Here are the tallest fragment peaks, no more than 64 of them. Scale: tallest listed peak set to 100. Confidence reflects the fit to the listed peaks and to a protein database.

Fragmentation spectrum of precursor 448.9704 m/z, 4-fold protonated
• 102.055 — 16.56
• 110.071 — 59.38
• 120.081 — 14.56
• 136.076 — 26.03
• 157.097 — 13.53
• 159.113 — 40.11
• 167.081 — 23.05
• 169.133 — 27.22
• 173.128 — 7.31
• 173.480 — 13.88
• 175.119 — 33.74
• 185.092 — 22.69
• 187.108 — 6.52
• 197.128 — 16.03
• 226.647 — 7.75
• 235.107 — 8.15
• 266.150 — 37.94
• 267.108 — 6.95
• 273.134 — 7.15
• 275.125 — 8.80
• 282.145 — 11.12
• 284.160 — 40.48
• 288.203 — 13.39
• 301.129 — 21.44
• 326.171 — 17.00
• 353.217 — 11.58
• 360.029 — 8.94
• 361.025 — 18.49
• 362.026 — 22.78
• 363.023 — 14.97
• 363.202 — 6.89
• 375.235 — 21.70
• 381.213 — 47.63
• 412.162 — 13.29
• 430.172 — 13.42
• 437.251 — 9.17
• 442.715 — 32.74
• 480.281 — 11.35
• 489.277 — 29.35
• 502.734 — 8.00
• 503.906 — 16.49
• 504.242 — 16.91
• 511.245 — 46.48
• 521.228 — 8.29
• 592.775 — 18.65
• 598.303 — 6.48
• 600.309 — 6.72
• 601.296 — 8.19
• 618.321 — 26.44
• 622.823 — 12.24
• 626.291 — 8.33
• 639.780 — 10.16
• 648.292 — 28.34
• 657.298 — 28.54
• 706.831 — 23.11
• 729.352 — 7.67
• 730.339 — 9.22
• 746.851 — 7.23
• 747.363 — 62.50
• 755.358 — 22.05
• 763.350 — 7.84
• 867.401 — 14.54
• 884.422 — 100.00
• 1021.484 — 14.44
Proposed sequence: PSVPVEYHHEENSLR
Estimated probability: 99%
Modifications: none; Elemental formula: C78H117N23O26; Calculated mass: 1791.8540 Da; Backbone bonds with an ion: 13 of 14; Source protein: Quinol oxidase subunit 3 (qoxC, T0BQQ4); Position in protein: 17-31; Taxon: Alicyclobacillus acidoterrestris; Neutral mass: 1791.852 Da
Peaks accounted for:
884.422	y(7)
747.363	y(6)
110.071	immonium H
381.213	b(4)
511.245	y(8)²⁺
284.160	b(3)
159.113	internal SV-CO
266.150	b(3)-H2O
175.119	y(1)
442.715	y(7)²⁺
489.277	y(4)
657.298	y(10)²⁺
648.292	y(10)-H2O²⁺
169.133	internal VP-CO
618.321	y(5)
136.076	immonium Y
706.831	y(11)²⁺
167.081	b(2)-H2O
185.092	b(2)
755.358	y(12)²⁺
375.235	y(3)
301.129	internal YH
592.775	y(9)²⁺
326.171	internal PVE
504.242	y(12)³⁺ iso1
102.055	immonium E
503.906	y(12)³⁺
197.128	internal VP
867.401	y(7)-NH3
1021.484	y(8)
157.097	a(2)
430.172	internal EYH
288.203	y(2)
412.162	internal EYH-H2O
353.217	a(4)
480.281	b(5)
730.339	y(6)-NH3
275.125	internal HH
626.291	internal PVEYH
601.296	y(5)-NH3
502.734	y(8)-NH3²⁺
763.350	internal PVEYHH
729.352	y(6)-H2O
746.851	y(12)-NH3²⁺
273.134	internal YH-CO
267.108	internal HE
363.202	b(4)-H2O
600.309	y(5)-H2O
187.108	internal SV

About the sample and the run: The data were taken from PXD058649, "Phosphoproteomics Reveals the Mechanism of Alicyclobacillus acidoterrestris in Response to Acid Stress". Source species: Alicyclobacillus acidoterrestris. Experimental condition: material: cells; medium: AAM medium. Enzyme used for proteolysis: trypsin. Run on Q Exactive HF, fragmented with HCD.